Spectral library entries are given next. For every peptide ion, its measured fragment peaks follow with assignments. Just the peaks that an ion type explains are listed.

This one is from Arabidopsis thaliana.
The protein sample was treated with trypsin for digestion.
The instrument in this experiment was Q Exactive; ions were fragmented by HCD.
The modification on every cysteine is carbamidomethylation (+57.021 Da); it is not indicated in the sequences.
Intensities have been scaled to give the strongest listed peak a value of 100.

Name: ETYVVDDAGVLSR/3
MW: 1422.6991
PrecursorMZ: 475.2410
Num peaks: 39
129.066 3 int. AG
129.102 28 int. GV-CO
136.075 47 immonium Y
157.097 25 int. GV
158.092 5 y1-NH3
175.119 40 y1
185.165 5 int. VL-CO
187.106 3 int. VD-CO
188.121 3 y3^2
201.123 14 int. LS
203.102 3 a2
213.086 9 b2-H2O
213.160 4 int. VL
215.103 4 int. VD
231.060 12 int. DD
231.098 4 b2
235.144 9 int. YV-CO
237.654 3 y4^2
244.092 3 int. DAG
244.140 3 y2-H2O
245.124 9 y2-NH3
262.150 25 y2
263.138 6 int. YV
357.223 3 y3-H2O
358.209 6 y3-NH3
375.234 100 y3
376.150 21 b3-H2O
394.160 17 b3
465.233 5 a4
493.229 16 b4
531.325 85 y5
574.290 10 b5-H2O
592.291 7 b5
602.361 17 y6
717.393 9 y7
804.340 3 b7-H2O
822.349 5 b7
832.415 12 y8
931.477 4 y9
How sure: 99%

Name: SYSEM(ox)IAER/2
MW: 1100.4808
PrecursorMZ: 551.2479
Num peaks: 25
136.075 15 immonium Y
157.133 3 int. IA-CO
175.119 13 y1
185.128 1 int. IA
189.086 4 int. SE-CO
199.071 3 int. SE-H2O
217.081 4 int. SE
223.107 100 a2
251.102 16 b2
304.161 5 y2
318.161 2 y5^2
320.124 3 b3-H2O
338.134 3 b3
364.116 3 int. SEM(ox)
375.197 14 y3
417.196 2 y7-H2O^2
488.283 13 y4
571.319 9 y5-CH4SO
635.317 11 y5
700.363 7 y6-CH4SO
746.342 2 y6-H2O
764.357 9 y6
787.393 47 y7-CH4SO
833.379 3 y7-H2O
851.390 39 y7
How sure: 99%

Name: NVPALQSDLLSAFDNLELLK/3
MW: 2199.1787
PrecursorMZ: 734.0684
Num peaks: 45
120.081 34 immonium F
129.102 8 y1-H2O
130.086 7 y1-NH3
131.081 5 int. SA-CO
141.102 15 int. PA-CO
147.112 18 y1
157.133 3 int. AL-CO
159.076 5 int. SA
169.097 24 int. PA
173.128 8 int. LS-CO
183.113 5 int. LS-H2O
185.129 4 int. AL
186.123 100 a2
197.128 3 int. VP
201.122 8 int. LS
214.118 33 b2
215.140 3 int. LE-CO
228.134 7 int. NL
242.149 6 int. LQ
243.133 3 int. LE
260.196 10 y2
263.103 3 int. FD
282.180 12 int. PAL
356.226 3 y6-H2O^2
357.175 3 int. NLE
373.279 9 y3
410.238 17 int. PALQ
444.208 3 int. LQSD
495.292 4 b5
496.274 6 y8^2
497.271 5 int. PALQS
502.325 8 y4
612.297 24 int. PALQSD
615.406 4 y5
679.387 3 y12-H2O^2
729.450 13 y6
825.407 6 b8
844.474 26 y7
921.469 3 b9-NH3
938.493 8 b9
991.543 34 y8
1062.578 16 y9
1149.612 35 y10
1262.688 8 y11
1577.823 5 y14
How sure: 99%

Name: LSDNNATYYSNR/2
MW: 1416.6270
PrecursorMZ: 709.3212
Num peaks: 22
136.075 7 immonium Y
173.128 23 a2
175.119 15 y1
183.112 7 b2-H2O
201.123 18 b2
289.161 7 y2
298.139 5 b3-H2O
316.151 5 b3
317.108 5 int. SDN
376.193 29 y3
527.209 12 b5-NH3
539.256 48 y4
598.238 10 b6-NH3
702.320 51 y5
803.372 100 y6
874.402 51 y7
1102.477 16 y9
1200.499 6 y10-NH3
1201.509 6 y10-NH3 iso1
1217.510 23 y10
1287.516 6 y11-NH3
1304.543 16 y11
How sure: 99%